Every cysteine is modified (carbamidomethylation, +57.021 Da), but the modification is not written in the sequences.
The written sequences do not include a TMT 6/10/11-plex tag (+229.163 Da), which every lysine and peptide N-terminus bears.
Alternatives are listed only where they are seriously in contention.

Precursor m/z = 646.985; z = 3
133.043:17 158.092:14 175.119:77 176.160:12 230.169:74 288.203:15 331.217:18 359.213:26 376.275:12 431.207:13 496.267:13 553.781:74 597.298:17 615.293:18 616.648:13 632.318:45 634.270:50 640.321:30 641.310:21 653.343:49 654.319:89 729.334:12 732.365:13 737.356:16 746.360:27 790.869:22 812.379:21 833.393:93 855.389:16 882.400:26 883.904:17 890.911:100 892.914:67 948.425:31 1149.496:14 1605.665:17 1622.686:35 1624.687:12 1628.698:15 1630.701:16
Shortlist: {"ECDKDSNPSCLR": 0.99}
Formula: C72[13C]8H133N21[15N]2O28S2
Calculated monoisotopic mass: 1937.9341 Da
Backbone bonds with an ion: 8 of 11
Source protein: Protein mesh (mesh, Q0KHY3)
Location: 703-714
Taxon: Drosophila melanogaster
Order not fixed by the main ion series: C2-D3, P8-C10
Peak identities:
133.043 17 imm C(cam)
158.092 14 y1-NH3
175.119 77 y1
176.160 12 ?
230.169 74 cleaved tag
288.203 15 y2
331.217 18 a1
359.213 26 b1
376.275 12 ?
431.207 13 y3-NH3
496.267 13 b4(2+)
553.781 74 b5(2+)
597.298 17 b6(2+)
615.293 18 y5-NH3
616.648 13 ?
632.318 45 y5
634.270 50 b3
640.321 30 ?
641.310 21 parent-NH3(3+)
653.343 49 y9(2+)
654.319 89 b7(2+)
729.334 12 y6-NH3
732.365 13 ?
737.356 16 b9-H2O(2+)
746.360 27 y6
790.869 22 y11(2+)
812.379 21 ?
833.393 93 y7
855.389 16 ?
882.400 26 ?
883.904 17 ?
890.911 100 ?
892.914 67 ?
948.425 31 y8
1149.496 14 ?
1605.665 17 ?
1622.686 35 ?
1624.687 12 ?
1628.698 15 ?
1630.701 16 ?

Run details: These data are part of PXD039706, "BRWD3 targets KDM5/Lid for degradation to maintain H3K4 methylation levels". The biological source of the sample is Drosophila melanogaster. Conditions of this sample: material: embryos; time: 18-24 h after egg laying; extract: anti-HA immunoprecipitation; mixed conditions: BRWD3-HA IP and Oregon-R control IP, 3 replicates each. The digesting enzyme was trypsin. How were the spectra acquired? On Orbitrap Fusion, using HCD.